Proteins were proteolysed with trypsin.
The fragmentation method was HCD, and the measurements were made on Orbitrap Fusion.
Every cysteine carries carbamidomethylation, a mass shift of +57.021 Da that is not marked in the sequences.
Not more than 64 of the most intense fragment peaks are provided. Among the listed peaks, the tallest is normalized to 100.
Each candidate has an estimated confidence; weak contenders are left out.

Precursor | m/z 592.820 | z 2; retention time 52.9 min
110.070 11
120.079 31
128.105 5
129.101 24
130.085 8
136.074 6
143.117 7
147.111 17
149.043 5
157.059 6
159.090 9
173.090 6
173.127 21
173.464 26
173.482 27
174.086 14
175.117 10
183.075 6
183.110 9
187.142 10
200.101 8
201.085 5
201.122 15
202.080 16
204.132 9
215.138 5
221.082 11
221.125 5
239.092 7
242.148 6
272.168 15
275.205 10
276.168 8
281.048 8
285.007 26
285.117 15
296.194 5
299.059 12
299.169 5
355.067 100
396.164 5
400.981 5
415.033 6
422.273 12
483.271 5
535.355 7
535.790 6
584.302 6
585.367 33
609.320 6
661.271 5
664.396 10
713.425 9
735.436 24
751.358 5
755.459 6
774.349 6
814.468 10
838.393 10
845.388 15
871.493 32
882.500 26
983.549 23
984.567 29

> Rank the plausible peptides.
NSTFAEIFKK [high]

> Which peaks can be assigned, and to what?
147.111 → y1
275.205 → y2
422.273 → y3
535.355 → y4
664.396 → y5
735.436 → y6
882.500 → y7
983.549 → y8
535.790 → y9^2+
202.080 → b2
129.101 → y1-18
130.085 → y1-17
483.271 → y8-18^2+
285.117 → b3-18
174.086 → a2
584.302 → prec-17^2+
120.079 → imm. F